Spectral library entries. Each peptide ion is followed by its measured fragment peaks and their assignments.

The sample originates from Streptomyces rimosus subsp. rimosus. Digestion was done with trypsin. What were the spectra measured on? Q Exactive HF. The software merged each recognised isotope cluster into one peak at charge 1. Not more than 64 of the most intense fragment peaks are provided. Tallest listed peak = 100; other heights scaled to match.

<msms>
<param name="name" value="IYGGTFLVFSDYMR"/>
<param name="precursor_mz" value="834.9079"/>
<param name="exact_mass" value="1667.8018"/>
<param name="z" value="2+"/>
<data>
  <ion mz="120.08" intensity="9" assignment="imm. F"/>
  <ion mz="136.08" intensity="58" assignment="imm. Y"/>
  <ion mz="158.09" intensity="2" assignment="y1-NH3"/>
  <ion mz="175.12" intensity="15" assignment="y1"/>
  <ion mz="198.09" intensity="2" assignment="int GGT-H2O"/>
  <ion mz="216.10" intensity="4" assignment="int GGT"/>
  <ion mz="221.09" intensity="4" assignment="int YG"/>
  <ion mz="233.17" intensity="2" assignment="int FL-CO"/>
  <ion mz="249.12" intensity="2" assignment="int TF"/>
  <ion mz="249.16" intensity="57" assignment="a2"/>
  <ion mz="261.16" intensity="6" assignment="int FL"/>
  <ion mz="277.16" intensity="15" assignment="b2"/>
  <ion mz="278.11" intensity="5" assignment="int YGG"/>
  <ion mz="288.13" intensity="5"/>
  <ion mz="306.16" intensity="3" assignment="y2"/>
  <ion mz="311.17" intensity="2"/>
  <ion mz="317.16" intensity="4"/>
  <ion mz="334.17" intensity="7" assignment="b3"/>
  <ion mz="345.16" intensity="5"/>
  <ion mz="351.17" intensity="2"/>
  <ion mz="360.23" intensity="2" assignment="int FLV"/>
  <ion mz="361.15" intensity="12"/>
  <ion mz="362.21" intensity="3" assignment="int TFL"/>
  <ion mz="363.17" intensity="4" assignment="int GGTF"/>
  <ion mz="379.16" intensity="5" assignment="int YGGT"/>
  <ion mz="419.23" intensity="2" assignment="int GTFL"/>
  <ion mz="430.25" intensity="2"/>
  <ion mz="447.23" intensity="3"/>
  <ion mz="448.26" intensity="4"/>
  <ion mz="458.24" intensity="6"/>
  <ion mz="463.20" intensity="3"/>
  <ion mz="469.22" intensity="33" assignment="y3"/>
  <ion mz="474.24" intensity="3" assignment="b5-H2O"/>
  <ion mz="476.25" intensity="6"/>
  <ion mz="480.22" intensity="3"/>
  <ion mz="481.21" intensity="4"/>
  <ion mz="498.24" intensity="4"/>
  <ion mz="508.22" intensity="7"/>
  <ion mz="526.23" intensity="4"/>
  <ion mz="557.31" intensity="4"/>
  <ion mz="576.28" intensity="4"/>
  <ion mz="584.25" intensity="7" assignment="y4"/>
  <ion mz="593.31" intensity="3"/>
  <ion mz="594.29" intensity="4"/>
  <ion mz="611.32" intensity="6" assignment="a6"/>
  <ion mz="621.31" intensity="11" assignment="b6-H2O"/>
  <ion mz="639.32" intensity="5" assignment="b6"/>
  <ion mz="671.28" intensity="21" assignment="y5"/>
  <ion mz="720.37" intensity="4"/>
  <ion mz="734.39" intensity="2" assignment="b7-H2O"/>
  <ion mz="801.33" intensity="3" assignment="y6-NH3"/>
  <ion mz="818.35" intensity="75" assignment="y6"/>
  <ion mz="917.42" intensity="75" assignment="y7"/>
  <ion mz="1030.50" intensity="53" assignment="y8"/>
  <ion mz="1175.59" intensity="3"/>
  <ion mz="1177.57" intensity="46" assignment="y9"/>
  <ion mz="1184.60" intensity="6"/>
  <ion mz="1278.62" intensity="15" assignment="y10"/>
  <ion mz="1335.64" intensity="15" assignment="y11"/>
  <ion mz="1374.65" intensity="11" assignment="y12-H2O"/>
  <ion mz="1392.67" intensity="100" assignment="y12"/>
  <ion mz="1394.66" intensity="3"/>
  <ion mz="1537.72" intensity="3" assignment="y13-H2O"/>
  <ion mz="1555.73" intensity="17" assignment="y13"/>
</data>
</msms>
Estimated confidence: very high

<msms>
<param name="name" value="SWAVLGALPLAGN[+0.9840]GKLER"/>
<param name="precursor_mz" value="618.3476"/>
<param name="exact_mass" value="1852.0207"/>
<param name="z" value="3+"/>
<data>
  <ion mz="129.10" intensity="5"/>
  <ion mz="130.07" intensity="8"/>
  <ion mz="130.09" intensity="2"/>
  <ion mz="132.08" intensity="6"/>
  <ion mz="136.08" intensity="7"/>
  <ion mz="143.12" intensity="5" assignment="int AV-CO"/>
  <ion mz="147.11" intensity="2"/>
  <ion mz="157.13" intensity="2" assignment="int AL-CO"/>
  <ion mz="159.09" intensity="6" assignment="imm. W"/>
  <ion mz="169.13" intensity="2"/>
  <ion mz="171.11" intensity="8" assignment="int AV"/>
  <ion mz="173.13" intensity="3"/>
  <ion mz="175.12" intensity="10" assignment="y1"/>
  <ion mz="183.11" intensity="2"/>
  <ion mz="183.15" intensity="12" assignment="int LP-CO"/>
  <ion mz="185.13" intensity="3" assignment="int AL"/>
  <ion mz="185.17" intensity="6" assignment="int VL-CO"/>
  <ion mz="187.09" intensity="8"/>
  <ion mz="191.09" intensity="3"/>
  <ion mz="197.13" intensity="4"/>
  <ion mz="199.18" intensity="2"/>
  <ion mz="201.12" intensity="8"/>
  <ion mz="211.15" intensity="7" assignment="int LP"/>
  <ion mz="213.09" intensity="3"/>
  <ion mz="213.16" intensity="3" assignment="int VL"/>
  <ion mz="225.20" intensity="2"/>
  <ion mz="228.10" intensity="7"/>
  <ion mz="228.14" intensity="2"/>
  <ion mz="233.10" intensity="2"/>
  <ion mz="242.15" intensity="16" assignment="int LGA"/>
  <ion mz="246.12" intensity="19" assignment="a2"/>
  <ion mz="274.12" intensity="31" assignment="b2"/>
  <ion mz="282.18" intensity="4" assignment="int ALP"/>
  <ion mz="304.16" intensity="3" assignment="y2"/>
  <ion mz="310.21" intensity="2"/>
  <ion mz="313.18" intensity="3"/>
  <ion mz="327.24" intensity="4"/>
  <ion mz="332.13" intensity="2"/>
  <ion mz="339.20" intensity="2" assignment="int GALP"/>
  <ion mz="345.16" intensity="26" assignment="b3"/>
  <ion mz="355.24" intensity="2" assignment="int LGAL"/>
  <ion mz="384.26" intensity="3"/>
  <ion mz="412.26" intensity="5"/>
  <ion mz="416.23" intensity="3" assignment="a4"/>
  <ion mz="444.23" intensity="4" assignment="b4"/>
  <ion mz="454.23" intensity="2" assignment="int PLAGN[+0.9840]"/>
  <ion mz="479.77" intensity="2" assignment="y9^2"/>
  <ion mz="505.26" intensity="6"/>
  <ion mz="602.37" intensity="20" assignment="y5"/>
  <ion mz="681.43" intensity="7"/>
  <ion mz="717.39" intensity="5" assignment="y6"/>
  <ion mz="774.41" intensity="18" assignment="y7"/>
  <ion mz="797.42" intensity="2"/>
  <ion mz="845.45" intensity="27" assignment="y8"/>
  <ion mz="912.45" intensity="3"/>
  <ion mz="958.53" intensity="10" assignment="y9"/>
  <ion mz="1009.51" intensity="4"/>
  <ion mz="1038.58" intensity="2"/>
  <ion mz="1055.59" intensity="100" assignment="y10"/>
  <ion mz="1068.62" intensity="2"/>
  <ion mz="1168.68" intensity="9" assignment="y11"/>
  <ion mz="1230.63" intensity="5"/>
  <ion mz="1344.72" intensity="2"/>
  <ion mz="1571.76" intensity="3"/>
</data>
</msms>
Estimated confidence: very high